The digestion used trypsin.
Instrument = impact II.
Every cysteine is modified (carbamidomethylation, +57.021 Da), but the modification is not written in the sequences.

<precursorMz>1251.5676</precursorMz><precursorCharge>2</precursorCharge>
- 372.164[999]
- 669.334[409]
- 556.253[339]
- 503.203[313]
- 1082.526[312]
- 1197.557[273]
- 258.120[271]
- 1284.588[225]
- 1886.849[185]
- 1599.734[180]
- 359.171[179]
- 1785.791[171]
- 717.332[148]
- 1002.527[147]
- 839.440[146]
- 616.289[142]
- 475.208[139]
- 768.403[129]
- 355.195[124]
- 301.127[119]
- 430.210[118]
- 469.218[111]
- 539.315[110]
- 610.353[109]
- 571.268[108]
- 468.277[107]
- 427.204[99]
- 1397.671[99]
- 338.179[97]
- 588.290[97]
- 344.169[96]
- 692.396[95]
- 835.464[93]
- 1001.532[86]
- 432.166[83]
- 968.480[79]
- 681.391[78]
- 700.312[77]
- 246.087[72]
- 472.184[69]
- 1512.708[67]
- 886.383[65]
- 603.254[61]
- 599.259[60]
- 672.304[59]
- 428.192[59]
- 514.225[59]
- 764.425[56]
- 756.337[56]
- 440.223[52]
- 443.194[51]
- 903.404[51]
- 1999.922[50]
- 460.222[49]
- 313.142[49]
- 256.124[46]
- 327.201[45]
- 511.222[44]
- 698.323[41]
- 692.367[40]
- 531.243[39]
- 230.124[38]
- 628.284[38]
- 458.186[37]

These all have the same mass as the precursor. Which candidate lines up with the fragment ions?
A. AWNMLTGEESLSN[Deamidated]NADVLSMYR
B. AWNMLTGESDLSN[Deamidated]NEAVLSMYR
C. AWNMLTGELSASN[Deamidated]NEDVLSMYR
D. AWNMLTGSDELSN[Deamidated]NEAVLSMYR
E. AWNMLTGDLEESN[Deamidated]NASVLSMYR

Choose B, AWNMLTGESDLSN[Deamidated]NEAVLSMYR. Counting the matched b and y ions gives 15 for A, 22 for B, 16 for C, 19 for D and 13 for E.

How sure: 98%
Matched peaks:
y2 338.179
y3 469.218
y4 556.253
y5 669.334
y6 768.403
y7 839.440
y8 968.480
y9 1082.526
y10 1197.557
y11 1284.588
y12 1397.671
y13 1512.708
y14 1599.734
y16 1785.791
y17 1886.849
y18 1999.922
b2 258.120
b3 372.164
b4 503.203
b5 616.289
b6 717.332
b8 903.404
b5-NH3 599.259
b6-NH3 700.312
b7-H2O 756.337
b8-NH3 886.383
a3 344.169
a4 475.208
a5 588.290
int WN 301.127
int NML 359.171
int WNM 432.166
int NMLT 460.222